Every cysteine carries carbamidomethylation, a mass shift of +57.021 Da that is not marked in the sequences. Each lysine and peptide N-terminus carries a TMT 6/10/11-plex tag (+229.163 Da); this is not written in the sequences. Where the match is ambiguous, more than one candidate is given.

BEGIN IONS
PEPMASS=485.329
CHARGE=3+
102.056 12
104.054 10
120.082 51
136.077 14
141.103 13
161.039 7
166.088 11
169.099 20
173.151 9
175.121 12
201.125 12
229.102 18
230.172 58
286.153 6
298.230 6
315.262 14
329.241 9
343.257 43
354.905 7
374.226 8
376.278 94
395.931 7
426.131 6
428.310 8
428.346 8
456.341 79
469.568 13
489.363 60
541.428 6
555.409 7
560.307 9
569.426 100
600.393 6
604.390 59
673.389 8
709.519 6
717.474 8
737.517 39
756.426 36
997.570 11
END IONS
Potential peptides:
* LLIPAIDLK - 0.99
Modifications: only the fixed ones
Chemical formula: C64[13C]8H126N12[15N]2O16
Measured neutral mass: 1452.965 Da
Order not fixed by the main ion series: P4-A5
Labelled peaks:
y1 +K	376.278
y2 +L	489.363
y3 +D	604.390
y4 +I	717.474
b1 +L	343.257
b2 +L	456.341
b3 +I	569.426
b5 +PA	737.517
a1	315.262
a2	428.346
a3	541.428
a5	709.519
int(PA-CO)	141.103
int(PA)	169.099
whole tag	230.172

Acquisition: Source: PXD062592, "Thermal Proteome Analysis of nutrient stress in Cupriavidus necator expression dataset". Sample source (organism): Cupriavidus necator H16. Recorded for this sample: strain: H16; material: cells. For digestion, trypsin was used. The instrument was Q Exactive. Fragment peaks have been charge-reduced to 1+ wherever their charge could be determined.